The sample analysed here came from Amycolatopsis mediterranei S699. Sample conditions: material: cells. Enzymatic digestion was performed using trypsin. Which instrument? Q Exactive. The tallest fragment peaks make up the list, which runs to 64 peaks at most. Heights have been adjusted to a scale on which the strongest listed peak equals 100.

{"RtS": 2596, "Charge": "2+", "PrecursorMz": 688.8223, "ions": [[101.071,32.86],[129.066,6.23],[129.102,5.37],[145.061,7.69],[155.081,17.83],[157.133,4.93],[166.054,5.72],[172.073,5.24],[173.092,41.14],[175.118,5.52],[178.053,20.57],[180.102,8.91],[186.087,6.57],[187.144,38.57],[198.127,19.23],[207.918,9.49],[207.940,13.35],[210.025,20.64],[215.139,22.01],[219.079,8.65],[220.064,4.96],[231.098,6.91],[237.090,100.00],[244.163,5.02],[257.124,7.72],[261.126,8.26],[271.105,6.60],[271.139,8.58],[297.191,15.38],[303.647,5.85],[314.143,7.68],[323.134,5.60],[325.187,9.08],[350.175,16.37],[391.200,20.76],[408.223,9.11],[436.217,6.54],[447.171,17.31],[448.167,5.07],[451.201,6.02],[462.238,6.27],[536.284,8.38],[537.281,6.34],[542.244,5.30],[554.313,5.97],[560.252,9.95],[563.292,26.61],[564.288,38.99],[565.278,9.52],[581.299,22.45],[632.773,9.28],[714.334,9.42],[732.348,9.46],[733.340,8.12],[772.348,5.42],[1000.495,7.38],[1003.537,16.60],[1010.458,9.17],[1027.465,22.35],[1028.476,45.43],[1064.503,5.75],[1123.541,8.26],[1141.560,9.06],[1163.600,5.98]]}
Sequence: AGQGPGITETDLM[Oxidation]A
Confidence: 90%
PTMs: oxidation on M13; Formula: C56H93N15O23S; Calculated monoisotopic mass: 1375.6289 Da; Precursor error: +0.8 ppm; Backbone bonds with an ion: 6 of 13; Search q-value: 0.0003; Source protein: LmbE family protein (RAM_03225, A0A9R0NR70); Position in protein: 242-255; Taxon: Amycolatopsis mediterranei; Observed mass: 1375.630 Da; Order taken from the database: A1-G2, P5-I7, T8-D11, M13-A14
Peak labels: 237.090: y_2 | 350.175: y_3 | 129.066: b_2 | 257.124: b_3 | 314.143: b_4 | 581.299: b_7 | 1027.465: b_11 | 173.092: y_2-CH4SO | 219.079: y_2-H2O | 563.292: b_7-H2O | 101.071: a_2 | 325.187: internal-GPGI | 447.171: internal-TETD